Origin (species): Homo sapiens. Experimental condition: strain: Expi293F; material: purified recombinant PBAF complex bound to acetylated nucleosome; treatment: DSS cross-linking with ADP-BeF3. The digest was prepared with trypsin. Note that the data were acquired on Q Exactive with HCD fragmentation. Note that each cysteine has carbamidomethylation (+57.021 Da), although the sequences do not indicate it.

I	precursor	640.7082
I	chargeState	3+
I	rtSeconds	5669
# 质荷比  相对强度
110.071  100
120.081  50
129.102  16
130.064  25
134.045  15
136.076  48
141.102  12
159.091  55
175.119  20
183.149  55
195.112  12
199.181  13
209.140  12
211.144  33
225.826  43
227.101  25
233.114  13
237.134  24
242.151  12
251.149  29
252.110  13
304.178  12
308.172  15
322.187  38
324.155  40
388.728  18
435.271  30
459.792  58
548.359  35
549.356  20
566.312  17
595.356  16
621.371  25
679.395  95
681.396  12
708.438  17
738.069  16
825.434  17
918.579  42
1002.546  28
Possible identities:
1) LHALLMPPEPIIINHVI	high
Modifications: none
Chemical formula: C91H150N22O21S
Calculated monoisotopic mass: 1919.1067 Da
Precursor mass error: -2.0 ppm
Intensity explained: 64%
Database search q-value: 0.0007
Protein: SWI/SNF-related matrix-associated actin-dependent regulator of chromatin subfamily D member 1 (SMARCD1, Q96GM5)
Location: 361-377
Peptide ends: one end was not made by the enzyme
Residues whose order the peaks leave open: L1-H2, P8-E9, P10-I11, I13-I17
Marked peaks:
110.07 Imm-H
183.15 internal PI-CO
195.11 internal PP
209.14 internal HV-CO
211.14 internal PI
227.10 internal PE
237.13 internal HV
251.15 b2
252.11 internal NH
304.18 b3-H2O
322.19 b3
324.16 internal PPE
388.73 b7²⁺
435.27 b4
459.79 y8²⁺
548.36 b5
595.36 y5
621.37 y11²⁺
679.40 b6
708.44 y6
918.58 y8
1002.55 b9